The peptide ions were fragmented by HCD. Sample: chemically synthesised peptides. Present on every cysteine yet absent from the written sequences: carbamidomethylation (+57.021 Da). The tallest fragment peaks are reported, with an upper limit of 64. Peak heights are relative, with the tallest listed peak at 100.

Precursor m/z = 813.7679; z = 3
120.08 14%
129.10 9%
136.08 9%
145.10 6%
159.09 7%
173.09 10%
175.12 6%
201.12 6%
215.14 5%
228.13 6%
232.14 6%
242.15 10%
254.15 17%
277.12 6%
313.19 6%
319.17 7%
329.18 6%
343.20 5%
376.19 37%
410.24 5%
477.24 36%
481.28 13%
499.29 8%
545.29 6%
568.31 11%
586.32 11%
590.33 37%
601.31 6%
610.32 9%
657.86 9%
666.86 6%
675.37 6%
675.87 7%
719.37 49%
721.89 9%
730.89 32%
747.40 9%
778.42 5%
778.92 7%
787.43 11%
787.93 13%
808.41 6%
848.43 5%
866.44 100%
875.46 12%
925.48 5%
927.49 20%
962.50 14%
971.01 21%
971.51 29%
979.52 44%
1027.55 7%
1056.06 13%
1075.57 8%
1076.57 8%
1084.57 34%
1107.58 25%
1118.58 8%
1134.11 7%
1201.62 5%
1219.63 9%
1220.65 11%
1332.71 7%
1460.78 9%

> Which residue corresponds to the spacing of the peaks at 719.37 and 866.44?
Gap: 147.07 | Match: phenylalanine (F) | Residue mass: 147.07

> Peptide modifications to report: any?
No, there is none to report.

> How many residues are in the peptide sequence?
The peptide is 24 residues long.

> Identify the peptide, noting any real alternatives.
ATVGGLSPSKGYTLQIFELTGSGR (secure)

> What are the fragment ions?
{"120.08": "imm F", "136.08": "imm Y", "145.10": "a2", "173.09": "b2", "175.12": "y1", "201.12": "internal-TV", "215.14": "internal-TL", "228.13": "internal-GGL", "232.14": "y2", "242.15": "internal-LQ", "254.15": "b3-H2O", "277.12": "internal-FE", "313.19": "internal-PSK", "319.17": "y3", "329.18": "b4", "343.20": "internal-TLQ", "376.19": "y4", "477.24": "y5", "481.28": "b6-H2O", "499.29": "b6", "545.29": "y10-H2O++", "568.31": "b7-H2O", "586.32": "b7", "590.33": "y6", "601.31": "b13-H2O++", "610.32": "b13++", "657.86": "b14-H2O++", "666.86": "b14++", "719.37": "y7", "721.89": "b15-H2O++", "730.89": "b15++", "778.42": "b16-H2O++", "778.92": "b16-NH3++", "787.43": "b16++", "787.93": "b16++ isotope", "848.43": "y8-H2O", "866.44": "y8", "925.48": "b18++", "927.49": "y17++", "962.50": "y9-NH3", "971.01": "y18++", "971.51": "y18++ isotope", "979.52": "y9", "1027.55": "y19++", "1056.06": "y20++", "1075.57": "y21-H2O++", "1084.57": "y21++", "1107.58": "y10", "1118.58": "b12", "1134.11": "y22++", "1201.62": "b13-H2O", "1219.63": "b13", "1332.71": "b14", "1460.78": "b15"}